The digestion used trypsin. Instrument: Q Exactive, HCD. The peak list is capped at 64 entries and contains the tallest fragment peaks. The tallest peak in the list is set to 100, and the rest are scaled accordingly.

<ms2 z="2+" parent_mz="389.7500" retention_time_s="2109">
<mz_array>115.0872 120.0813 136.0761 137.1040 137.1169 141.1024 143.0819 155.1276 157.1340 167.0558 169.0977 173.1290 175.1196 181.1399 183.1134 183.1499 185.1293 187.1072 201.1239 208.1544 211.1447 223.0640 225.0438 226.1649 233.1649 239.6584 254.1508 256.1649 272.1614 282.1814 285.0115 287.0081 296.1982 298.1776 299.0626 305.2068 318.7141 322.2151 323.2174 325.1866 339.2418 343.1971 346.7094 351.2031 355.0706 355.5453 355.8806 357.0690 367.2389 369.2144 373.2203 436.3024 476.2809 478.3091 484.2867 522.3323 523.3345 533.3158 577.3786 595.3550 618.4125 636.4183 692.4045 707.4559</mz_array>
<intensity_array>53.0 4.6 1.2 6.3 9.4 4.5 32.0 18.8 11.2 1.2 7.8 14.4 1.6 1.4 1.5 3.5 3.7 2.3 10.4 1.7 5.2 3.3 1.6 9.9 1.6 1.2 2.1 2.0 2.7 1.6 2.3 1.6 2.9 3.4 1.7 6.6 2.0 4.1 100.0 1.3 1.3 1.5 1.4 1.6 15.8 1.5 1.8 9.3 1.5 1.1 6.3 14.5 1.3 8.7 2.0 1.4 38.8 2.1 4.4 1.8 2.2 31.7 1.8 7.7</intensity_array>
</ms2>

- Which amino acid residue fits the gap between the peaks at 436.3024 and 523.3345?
  A gap of 87.0321 fits serine (S), residue mass 87.0320.

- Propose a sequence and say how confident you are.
  AALSLPAK[Label:13C(6)15N(2)]
ID confidence: 99%

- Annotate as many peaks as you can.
  323.2174 [y3]; 115.0872 [a2]; 523.3345 [y5]; 143.0819 [b2]; 636.4183 [y6]; 155.1276 [y1]; 436.3024 [y4]; 173.1290 [int. LS-CO]; 157.1340 [int. AL-CO]; 201.1239 [int. LS]; 226.1649 [y2]; 137.1169 [y1-H2O]; 169.0977 [int. PA]; 707.4559 [y7]; 305.2068 [y3-H2O]; 211.1447 [int. LP]; 141.1024 [int. PA-CO]; 185.1293 [int. AL]; 183.1499 [int. LP-CO]; 298.1776 [int. SLP]; 272.1614 [int. ALS]; 618.4125 [y6-H2O]; 254.1508 [int. ALS-H2O]; 318.7141 [y6++]; 256.1649 [b3]; 208.1544 [y2-H2O]; 282.1814 [int. LPA]; 343.1971 [b4]; 183.1134 [int. LS-H2O]; 325.1866 [b4-H2O]; 369.2144 [int. SLPA]

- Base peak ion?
  The signal at m/z 323.2174 is annotated y3: the last 3 residues (PAK), charge 1+.

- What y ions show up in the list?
  y1, y2, y3, y4, y5, y6 and y7.

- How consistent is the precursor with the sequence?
  The error is +1.9 ppm relative to the theoretical m/z of 389.7493.